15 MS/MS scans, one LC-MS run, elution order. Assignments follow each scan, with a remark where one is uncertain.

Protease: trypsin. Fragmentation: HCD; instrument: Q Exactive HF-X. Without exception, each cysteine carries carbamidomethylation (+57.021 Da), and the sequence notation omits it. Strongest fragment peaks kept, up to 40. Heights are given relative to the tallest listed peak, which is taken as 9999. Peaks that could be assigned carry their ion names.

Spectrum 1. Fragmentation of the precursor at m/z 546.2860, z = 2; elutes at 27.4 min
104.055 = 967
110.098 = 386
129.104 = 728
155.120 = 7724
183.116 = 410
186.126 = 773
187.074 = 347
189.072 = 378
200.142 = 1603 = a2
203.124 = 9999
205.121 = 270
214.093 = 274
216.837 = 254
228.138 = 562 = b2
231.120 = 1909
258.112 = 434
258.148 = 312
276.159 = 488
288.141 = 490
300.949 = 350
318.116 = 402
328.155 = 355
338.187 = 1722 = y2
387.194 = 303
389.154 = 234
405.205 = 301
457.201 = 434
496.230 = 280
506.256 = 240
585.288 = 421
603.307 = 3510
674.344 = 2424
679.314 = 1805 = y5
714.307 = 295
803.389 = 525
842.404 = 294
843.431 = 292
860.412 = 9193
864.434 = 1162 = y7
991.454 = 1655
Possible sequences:
#1 NIGKPEDYR	fairly high, 90%
Modified residues: none
Formula: C47H74N14O16
Explained intensity: 13%
Measured neutral mass: 1090.557 Da

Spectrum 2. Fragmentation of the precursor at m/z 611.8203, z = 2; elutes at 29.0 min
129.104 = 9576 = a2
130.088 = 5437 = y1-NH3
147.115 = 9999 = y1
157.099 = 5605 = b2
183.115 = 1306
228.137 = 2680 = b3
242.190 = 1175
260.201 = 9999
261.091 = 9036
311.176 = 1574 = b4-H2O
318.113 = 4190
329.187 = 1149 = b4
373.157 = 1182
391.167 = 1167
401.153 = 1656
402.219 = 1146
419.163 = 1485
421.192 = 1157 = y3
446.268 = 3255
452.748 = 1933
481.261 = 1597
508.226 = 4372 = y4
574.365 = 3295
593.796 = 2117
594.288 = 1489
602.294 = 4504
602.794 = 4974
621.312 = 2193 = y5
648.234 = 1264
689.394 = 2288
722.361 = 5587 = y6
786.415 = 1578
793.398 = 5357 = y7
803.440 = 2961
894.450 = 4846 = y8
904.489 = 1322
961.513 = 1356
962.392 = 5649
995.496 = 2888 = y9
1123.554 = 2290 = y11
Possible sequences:
#1 VGATTATLSCNK	high, 99%
Modified residues: only the fixed ones
Formula: C49H87N15O19S
Explained intensity: 47%
Measured neutral mass: 1221.626 Da

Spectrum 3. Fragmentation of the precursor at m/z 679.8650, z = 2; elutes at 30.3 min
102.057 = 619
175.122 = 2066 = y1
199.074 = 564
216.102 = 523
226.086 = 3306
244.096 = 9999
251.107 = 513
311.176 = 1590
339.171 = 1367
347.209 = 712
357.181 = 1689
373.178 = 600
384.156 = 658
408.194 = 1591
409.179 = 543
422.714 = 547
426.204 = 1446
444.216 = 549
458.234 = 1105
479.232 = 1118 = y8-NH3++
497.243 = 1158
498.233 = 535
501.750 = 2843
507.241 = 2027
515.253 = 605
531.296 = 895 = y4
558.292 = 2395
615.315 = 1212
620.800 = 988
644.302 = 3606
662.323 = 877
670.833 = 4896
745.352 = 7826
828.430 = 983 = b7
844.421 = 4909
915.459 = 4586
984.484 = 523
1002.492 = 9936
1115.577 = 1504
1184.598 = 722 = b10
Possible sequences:
#1 VRELTNDQLDR	low, 60%
Measured neutral mass: 1357.715 Da

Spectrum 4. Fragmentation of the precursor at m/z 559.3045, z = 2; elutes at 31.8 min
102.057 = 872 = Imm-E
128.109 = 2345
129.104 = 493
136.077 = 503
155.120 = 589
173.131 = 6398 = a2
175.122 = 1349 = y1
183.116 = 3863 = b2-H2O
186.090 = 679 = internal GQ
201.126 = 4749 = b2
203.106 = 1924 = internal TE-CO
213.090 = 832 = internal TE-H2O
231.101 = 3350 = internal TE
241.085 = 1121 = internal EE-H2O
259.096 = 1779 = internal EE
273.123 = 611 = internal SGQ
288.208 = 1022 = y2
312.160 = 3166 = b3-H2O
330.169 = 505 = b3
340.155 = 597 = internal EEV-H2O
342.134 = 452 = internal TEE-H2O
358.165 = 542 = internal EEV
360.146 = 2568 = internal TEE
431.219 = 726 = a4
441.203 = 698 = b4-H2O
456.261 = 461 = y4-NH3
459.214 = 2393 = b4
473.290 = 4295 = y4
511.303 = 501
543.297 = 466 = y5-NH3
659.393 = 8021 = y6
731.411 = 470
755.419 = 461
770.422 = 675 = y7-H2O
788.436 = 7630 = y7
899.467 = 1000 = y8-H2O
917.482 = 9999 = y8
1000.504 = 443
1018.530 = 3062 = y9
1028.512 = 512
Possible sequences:
#1 VTEEVSGQLR	high, 99%
Modified residues: none
Formula: C46H80N14O18
Explained intensity: 92%
Measured neutral mass: 1116.594 Da

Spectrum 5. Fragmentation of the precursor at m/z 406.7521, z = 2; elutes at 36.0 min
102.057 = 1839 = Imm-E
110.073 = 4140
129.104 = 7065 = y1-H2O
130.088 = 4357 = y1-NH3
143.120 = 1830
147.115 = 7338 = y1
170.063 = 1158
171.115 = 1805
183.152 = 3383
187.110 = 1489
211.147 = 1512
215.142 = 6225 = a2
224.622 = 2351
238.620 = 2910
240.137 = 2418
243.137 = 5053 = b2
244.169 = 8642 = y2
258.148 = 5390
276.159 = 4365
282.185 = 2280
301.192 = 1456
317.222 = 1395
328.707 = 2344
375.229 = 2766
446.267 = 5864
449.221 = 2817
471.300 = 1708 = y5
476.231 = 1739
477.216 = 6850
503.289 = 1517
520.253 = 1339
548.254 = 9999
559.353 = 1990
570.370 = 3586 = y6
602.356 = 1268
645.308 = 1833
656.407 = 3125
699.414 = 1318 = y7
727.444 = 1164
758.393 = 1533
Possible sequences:
#1 LEVAGVPK	high, 99%
Modified residues: none
Formula: C37H65N9O11
Explained intensity: 36%
Measured neutral mass: 811.490 Da

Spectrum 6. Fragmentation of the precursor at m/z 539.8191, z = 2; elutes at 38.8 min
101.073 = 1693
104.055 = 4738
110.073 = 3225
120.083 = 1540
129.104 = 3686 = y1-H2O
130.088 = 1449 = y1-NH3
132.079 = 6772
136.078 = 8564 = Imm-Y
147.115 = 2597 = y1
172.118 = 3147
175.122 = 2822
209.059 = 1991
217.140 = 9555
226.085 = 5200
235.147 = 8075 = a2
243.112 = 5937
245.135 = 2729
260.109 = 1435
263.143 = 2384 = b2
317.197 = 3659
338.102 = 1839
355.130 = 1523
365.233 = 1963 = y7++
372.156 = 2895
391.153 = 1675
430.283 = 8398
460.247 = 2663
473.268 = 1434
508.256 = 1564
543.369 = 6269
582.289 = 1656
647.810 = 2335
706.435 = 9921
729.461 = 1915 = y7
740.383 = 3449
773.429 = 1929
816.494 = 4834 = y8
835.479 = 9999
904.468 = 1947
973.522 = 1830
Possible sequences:
#1 YVSPALTTVK	fairly high, 90%
Modified residues: none
Formula: C50H83N11O15
Explained intensity: 23%
Measured neutral mass: 1077.624 Da

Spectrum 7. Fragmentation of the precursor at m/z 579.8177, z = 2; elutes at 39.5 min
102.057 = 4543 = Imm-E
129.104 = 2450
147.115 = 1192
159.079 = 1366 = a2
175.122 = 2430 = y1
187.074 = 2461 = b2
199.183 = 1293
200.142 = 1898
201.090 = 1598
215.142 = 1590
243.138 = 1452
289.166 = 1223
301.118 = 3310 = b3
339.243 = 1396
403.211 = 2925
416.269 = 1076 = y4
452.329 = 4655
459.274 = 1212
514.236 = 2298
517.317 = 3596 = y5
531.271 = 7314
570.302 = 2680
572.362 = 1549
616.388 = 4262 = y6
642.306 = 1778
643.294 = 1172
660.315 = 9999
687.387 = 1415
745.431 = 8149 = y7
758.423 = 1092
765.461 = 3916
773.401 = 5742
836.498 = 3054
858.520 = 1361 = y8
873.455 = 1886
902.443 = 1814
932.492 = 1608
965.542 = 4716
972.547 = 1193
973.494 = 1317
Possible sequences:
#1 GENIEVTGAIR	high, 99%
Modified residues: none
Formula: C48H83N15O18
Explained intensity: 30%
Measured neutral mass: 1157.621 Da
Likely interfering peptide: KPILPSEAELEQNNR, 3+, precursor 579.98. Ions: y2 289.166, b3 339.243, y3 403.211, b4 452.329, y4 531.271, y5 660.315, b7 765.461, y6 773.401, b8 836.498, y7 902.443, b9 965.542

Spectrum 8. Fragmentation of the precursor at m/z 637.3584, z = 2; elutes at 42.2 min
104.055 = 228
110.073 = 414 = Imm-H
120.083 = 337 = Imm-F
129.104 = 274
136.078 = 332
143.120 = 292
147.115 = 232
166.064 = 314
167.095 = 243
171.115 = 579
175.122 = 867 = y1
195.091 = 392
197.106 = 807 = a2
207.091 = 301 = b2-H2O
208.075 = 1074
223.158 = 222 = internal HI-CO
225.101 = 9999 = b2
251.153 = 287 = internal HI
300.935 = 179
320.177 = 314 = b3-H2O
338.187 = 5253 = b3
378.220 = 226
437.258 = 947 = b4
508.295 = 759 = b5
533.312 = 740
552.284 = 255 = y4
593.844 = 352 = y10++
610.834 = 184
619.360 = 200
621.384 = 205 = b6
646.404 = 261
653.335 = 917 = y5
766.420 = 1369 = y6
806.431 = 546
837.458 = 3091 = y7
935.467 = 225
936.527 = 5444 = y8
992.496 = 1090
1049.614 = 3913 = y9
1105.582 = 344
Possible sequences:
#1 SHIVAITFTER	high, 99%
Modified residues: none
Formula: C57H92N16O17
Explained intensity: 82%
Measured neutral mass: 1272.702 Da
Likely interfering peptide: VALGECIGTTVR, 2+, precursor 638.35. Ions: b2 171.115, y5 533.312, y7 806.431, y9 992.496, y10 1105.582

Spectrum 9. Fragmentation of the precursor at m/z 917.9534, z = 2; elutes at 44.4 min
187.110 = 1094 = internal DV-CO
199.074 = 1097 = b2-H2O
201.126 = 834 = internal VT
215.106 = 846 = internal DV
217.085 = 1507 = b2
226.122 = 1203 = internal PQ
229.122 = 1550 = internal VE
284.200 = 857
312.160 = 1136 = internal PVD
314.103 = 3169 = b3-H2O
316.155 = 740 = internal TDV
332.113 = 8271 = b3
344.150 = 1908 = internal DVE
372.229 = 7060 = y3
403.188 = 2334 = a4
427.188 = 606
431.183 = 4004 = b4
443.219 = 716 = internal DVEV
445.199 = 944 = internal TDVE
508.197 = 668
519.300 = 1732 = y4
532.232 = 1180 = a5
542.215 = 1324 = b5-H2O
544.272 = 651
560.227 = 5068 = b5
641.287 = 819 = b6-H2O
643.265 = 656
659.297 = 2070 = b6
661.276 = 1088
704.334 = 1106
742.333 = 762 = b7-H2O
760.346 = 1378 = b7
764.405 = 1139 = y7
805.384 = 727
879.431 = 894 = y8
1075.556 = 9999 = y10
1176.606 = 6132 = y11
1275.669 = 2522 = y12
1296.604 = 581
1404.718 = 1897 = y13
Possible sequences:
#1 DTDVEVTPVDSSAFPQK	high, 99%
Modified residues: none
Formula: C79H123N19O31
Explained intensity: 92%
Measured neutral mass: 1833.892 Da

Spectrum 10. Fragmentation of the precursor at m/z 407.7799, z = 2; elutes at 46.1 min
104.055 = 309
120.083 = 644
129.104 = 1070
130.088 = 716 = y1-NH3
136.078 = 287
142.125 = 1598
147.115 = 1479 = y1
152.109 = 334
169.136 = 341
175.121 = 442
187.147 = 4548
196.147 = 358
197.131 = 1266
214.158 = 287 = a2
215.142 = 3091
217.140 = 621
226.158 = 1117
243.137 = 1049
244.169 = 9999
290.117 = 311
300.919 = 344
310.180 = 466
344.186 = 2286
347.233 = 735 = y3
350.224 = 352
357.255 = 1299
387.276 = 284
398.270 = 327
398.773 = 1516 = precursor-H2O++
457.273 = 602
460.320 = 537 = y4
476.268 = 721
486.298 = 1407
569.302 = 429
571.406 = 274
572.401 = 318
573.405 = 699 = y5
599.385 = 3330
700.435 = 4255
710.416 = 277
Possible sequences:
#1 QLLLSIK	fairly high, 90%
Modified residues: none
Formula: C38H71N9O10
Explained intensity: 12%
Measured neutral mass: 813.545 Da

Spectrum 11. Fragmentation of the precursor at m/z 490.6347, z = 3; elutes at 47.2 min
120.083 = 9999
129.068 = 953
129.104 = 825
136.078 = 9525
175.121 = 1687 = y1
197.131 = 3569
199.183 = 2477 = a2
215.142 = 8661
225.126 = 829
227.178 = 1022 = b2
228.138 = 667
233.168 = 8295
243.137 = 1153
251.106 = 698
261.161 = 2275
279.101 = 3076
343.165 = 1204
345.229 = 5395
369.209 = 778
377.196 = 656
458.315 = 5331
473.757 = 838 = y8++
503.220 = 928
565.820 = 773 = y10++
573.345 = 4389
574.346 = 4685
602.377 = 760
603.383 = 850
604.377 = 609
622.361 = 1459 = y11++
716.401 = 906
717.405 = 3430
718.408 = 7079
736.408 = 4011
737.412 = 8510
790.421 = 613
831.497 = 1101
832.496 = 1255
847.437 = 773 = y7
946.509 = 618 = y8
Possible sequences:
#1 LILAIVQDKDSVR	fairly high, 90%
Modified residues: none
Formula: C65H116N18O20
Explained intensity: 9%
Measured neutral mass: 1468.882 Da

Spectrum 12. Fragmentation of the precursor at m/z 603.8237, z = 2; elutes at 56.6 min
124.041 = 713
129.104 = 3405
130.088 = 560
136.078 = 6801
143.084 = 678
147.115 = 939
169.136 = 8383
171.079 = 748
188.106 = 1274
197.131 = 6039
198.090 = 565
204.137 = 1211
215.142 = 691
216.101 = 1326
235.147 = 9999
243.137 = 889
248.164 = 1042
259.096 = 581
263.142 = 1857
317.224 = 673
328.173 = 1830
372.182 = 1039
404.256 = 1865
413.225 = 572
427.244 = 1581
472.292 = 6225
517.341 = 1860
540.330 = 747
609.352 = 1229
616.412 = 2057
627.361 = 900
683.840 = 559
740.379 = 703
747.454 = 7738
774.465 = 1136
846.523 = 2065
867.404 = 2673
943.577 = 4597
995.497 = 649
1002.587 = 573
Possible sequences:
#1 GMEVLM[+15.9949]ELIR	low, 40%
#2 GM[+15.9949]EVLMELIR	very low, 20%
Measured neutral mass: 1205.633 Da

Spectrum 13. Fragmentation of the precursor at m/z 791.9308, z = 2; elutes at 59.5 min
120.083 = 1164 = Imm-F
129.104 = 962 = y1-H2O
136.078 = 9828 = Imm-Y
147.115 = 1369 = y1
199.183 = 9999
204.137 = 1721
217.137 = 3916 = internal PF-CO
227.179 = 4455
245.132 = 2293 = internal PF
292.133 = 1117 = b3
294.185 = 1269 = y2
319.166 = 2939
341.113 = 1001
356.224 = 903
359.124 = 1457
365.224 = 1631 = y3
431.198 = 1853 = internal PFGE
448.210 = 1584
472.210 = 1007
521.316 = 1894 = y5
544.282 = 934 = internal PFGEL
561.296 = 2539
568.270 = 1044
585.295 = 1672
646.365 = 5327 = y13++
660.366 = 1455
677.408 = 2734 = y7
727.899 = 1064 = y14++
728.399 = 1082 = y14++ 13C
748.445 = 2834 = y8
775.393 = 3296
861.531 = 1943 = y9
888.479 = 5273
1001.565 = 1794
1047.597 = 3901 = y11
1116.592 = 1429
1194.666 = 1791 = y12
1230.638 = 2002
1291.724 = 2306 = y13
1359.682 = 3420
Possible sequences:
#1 GAYPFGELAGVGVAFK	high, 99%
Modified residues: none
Formula: C76H111N17O20
Explained intensity: 51%
Measured neutral mass: 1581.847 Da

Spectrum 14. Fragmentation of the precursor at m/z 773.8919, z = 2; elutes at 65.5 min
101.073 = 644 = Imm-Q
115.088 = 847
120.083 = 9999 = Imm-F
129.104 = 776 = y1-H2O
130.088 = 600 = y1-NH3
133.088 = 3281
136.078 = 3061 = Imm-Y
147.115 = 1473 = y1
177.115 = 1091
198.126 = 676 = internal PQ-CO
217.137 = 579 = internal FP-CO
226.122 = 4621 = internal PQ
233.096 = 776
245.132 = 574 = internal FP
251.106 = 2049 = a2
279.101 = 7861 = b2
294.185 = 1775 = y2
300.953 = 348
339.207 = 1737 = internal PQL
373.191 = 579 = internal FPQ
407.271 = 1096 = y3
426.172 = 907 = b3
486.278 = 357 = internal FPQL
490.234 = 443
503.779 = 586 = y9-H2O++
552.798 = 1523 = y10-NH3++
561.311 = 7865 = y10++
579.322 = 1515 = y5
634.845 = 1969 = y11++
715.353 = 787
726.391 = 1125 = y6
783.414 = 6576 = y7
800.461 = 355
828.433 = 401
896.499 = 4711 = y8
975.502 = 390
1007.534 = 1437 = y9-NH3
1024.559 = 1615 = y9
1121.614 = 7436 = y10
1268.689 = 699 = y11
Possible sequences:
#1 YDFPQLGFGDLFK	high, 99%
Modified residues: none
Formula: C76H103N15O20
Explained intensity: 90%
Measured neutral mass: 1545.769 Da

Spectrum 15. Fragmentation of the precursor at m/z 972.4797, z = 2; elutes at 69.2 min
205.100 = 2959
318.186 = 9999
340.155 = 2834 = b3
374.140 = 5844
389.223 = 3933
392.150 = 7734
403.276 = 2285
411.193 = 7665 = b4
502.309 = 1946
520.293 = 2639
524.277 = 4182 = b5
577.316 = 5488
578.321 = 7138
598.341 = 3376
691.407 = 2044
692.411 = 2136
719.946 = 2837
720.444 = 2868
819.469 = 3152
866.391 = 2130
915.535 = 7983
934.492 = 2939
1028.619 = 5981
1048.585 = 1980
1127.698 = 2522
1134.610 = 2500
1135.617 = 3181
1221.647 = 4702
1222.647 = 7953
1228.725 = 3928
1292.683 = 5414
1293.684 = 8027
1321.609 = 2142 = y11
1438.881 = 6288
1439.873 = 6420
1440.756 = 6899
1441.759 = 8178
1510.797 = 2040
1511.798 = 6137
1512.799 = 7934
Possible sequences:
#1 [-17.0265]-QVEAIVNEIVDQEEM[+15.9949]AK	fairly high, 90%
Modified residues: cyclisation to pyroglutamate on the N-terminus and oxidation on M15
Formula: C82H134N20O32S
Explained intensity: 9%
Measured neutral mass: 1942.945 Da